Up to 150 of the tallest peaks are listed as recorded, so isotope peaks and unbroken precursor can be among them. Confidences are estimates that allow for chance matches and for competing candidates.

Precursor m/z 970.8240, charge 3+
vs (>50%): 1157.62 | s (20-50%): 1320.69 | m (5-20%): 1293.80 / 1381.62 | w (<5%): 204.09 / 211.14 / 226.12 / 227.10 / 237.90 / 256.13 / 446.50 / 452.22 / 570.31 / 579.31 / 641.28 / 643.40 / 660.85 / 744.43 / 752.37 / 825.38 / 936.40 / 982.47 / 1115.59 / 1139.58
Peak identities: 643.40 -> y7, 744.43 -> y8 +T, 1157.62 -> y13, 579.31 -> y13 2+, 1320.69 -> y14 +Y, 660.85 -> y14 2+, 570.31 -> y13-H2O 2+, 936.40 -> b10-H2O, 211.14 -> internal PI, 256.13 -> internal PGT
Best match: TSYTGASASQLAQNPIYPGTSATGVAAVAR
Chance of being right: 60%
Lower-ranked matches: something unlisted, 40%
Measured neutral mass: 2909.450 Da

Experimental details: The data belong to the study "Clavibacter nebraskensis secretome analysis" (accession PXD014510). Sample: Clavibacter nebraskensis NCPPB 2581. Sample conditions: material: bacterial secretome; strain: DOAB232 (weakly aggressive); medium: tomato xylem sap (non-host). The digesting enzyme was trypsin. Recorded on Q Exactive.